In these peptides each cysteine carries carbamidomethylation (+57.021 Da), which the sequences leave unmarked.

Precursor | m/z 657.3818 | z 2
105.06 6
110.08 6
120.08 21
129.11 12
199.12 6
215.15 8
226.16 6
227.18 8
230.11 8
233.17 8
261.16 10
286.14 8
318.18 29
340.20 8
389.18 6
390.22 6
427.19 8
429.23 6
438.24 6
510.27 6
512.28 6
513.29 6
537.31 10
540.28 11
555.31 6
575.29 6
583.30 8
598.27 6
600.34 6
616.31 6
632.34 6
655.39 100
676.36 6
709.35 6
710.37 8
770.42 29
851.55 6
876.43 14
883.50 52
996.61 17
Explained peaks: y6+ = 655.39, y7+ +D = 770.42, y8+ +I = 883.50, b3+ +GLF = 318.18, int LF = 261.16, imm(F) = 120.08
Putative peptide: GLFIIDPNGVIR - 90%
Modifications: none; Calculated monoisotopic mass: 1312.7503 Da; Mass error: -1.0 ppm; Matched intensity: 48%; Backbone bonds with an ion: 4 of 11; Measured neutral mass: 1312.749 Da; Stretches of unproven order: G1-F3, P7-R12

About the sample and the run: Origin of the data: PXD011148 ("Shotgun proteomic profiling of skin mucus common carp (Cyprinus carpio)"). The origin of the sample is Cyprinus carpio. Sample details: material: skin mucus; treatment: Ichthyophthirius multifiliis exposure by cohabitation; time: 9 days post-exposure; group: exposed 9 days. Proteins were subjected to digestion with trypsin. Instrument of acquisition: TripleTOF 5600.